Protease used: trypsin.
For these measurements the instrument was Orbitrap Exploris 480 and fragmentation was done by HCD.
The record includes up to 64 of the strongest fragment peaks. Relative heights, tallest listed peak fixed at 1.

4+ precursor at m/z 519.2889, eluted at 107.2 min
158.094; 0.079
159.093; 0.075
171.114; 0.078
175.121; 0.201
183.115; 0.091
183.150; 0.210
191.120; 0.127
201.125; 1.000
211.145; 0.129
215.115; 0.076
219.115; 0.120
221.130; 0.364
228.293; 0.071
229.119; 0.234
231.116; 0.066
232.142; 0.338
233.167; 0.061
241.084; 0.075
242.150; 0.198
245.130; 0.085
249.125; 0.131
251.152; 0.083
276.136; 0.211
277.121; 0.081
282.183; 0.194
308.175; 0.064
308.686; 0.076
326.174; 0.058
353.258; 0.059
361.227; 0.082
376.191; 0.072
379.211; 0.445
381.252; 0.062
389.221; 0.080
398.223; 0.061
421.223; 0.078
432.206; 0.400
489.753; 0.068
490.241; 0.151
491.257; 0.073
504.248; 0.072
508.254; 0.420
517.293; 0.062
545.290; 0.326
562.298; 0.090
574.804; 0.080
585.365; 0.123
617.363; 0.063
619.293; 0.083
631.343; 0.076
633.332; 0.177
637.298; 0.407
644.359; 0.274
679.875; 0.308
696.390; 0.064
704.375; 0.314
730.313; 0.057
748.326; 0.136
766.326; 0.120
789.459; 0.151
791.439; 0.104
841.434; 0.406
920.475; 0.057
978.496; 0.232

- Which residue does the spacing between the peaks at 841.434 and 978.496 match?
  The gap amounts to 137.062; the matching residue is histidine (H) at residue mass 137.059.

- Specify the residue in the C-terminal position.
  That is arginine (R).

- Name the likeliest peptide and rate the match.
  DLFAGLVPLAVHHAAAASSAR (0.99)

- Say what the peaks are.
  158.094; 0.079 [y1-NH3]
159.093; 0.075 [?]
171.114; 0.078 [?]
175.121; 0.201 [y1]
183.115; 0.091 [?]
183.150; 0.210 [?]
191.120; 0.127 [?]
201.125; 1.000 [a2]
211.145; 0.129 [?]
215.115; 0.076 [?]
219.115; 0.120 [?]
221.130; 0.364 [?]
228.293; 0.071 [?]
229.119; 0.234 [b2]
231.116; 0.066 [?]
232.142; 0.338 [?]
233.167; 0.061 [?]
241.084; 0.075 [?]
242.150; 0.198 [internal-AGL]
245.130; 0.085 [?]
249.125; 0.131 [?]
251.152; 0.083 [?]
276.136; 0.211 [internal-FAG]
277.121; 0.081 [?]
282.183; 0.194 [internal-PLA]
308.175; 0.064 [internal-AVH]
308.686; 0.076 [?]
326.174; 0.058 [?]
353.258; 0.059 [?]
361.227; 0.082 [?]
376.191; 0.072 [b3]
379.211; 0.445 [?]
381.252; 0.062 [internal-VPLA]
389.221; 0.080 [internal-LFAG]
398.223; 0.061 [?]
421.223; 0.078 [y9 2+]
432.206; 0.400 [?]
489.753; 0.068 [y10 2+]
490.241; 0.151 [?]
491.257; 0.073 [y5]
504.248; 0.072 [b5]
508.254; 0.420 [?]
517.293; 0.062 [?]
545.290; 0.326 [?]
562.298; 0.090 [y6]
574.804; 0.080 [y12 2+]
585.365; 0.123 [?]
617.363; 0.063 [b12 2+]
619.293; 0.083 [?]
631.343; 0.076 [y13 2+]
633.332; 0.177 [y7]
637.298; 0.407 [?]
644.359; 0.274 [?]
679.875; 0.308 [y14 2+]
696.390; 0.064 [?]
704.375; 0.314 [y8]
730.313; 0.057 [?]
748.326; 0.136 [?]
766.326; 0.120 [?]
789.459; 0.151 [?]
791.439; 0.104 [?]
841.434; 0.406 [y9]
920.475; 0.057 [?]
978.496; 0.232 [y10]

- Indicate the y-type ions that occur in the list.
  y1, y5, y6, y7, y8, y9, y10, y12, y13 and y14.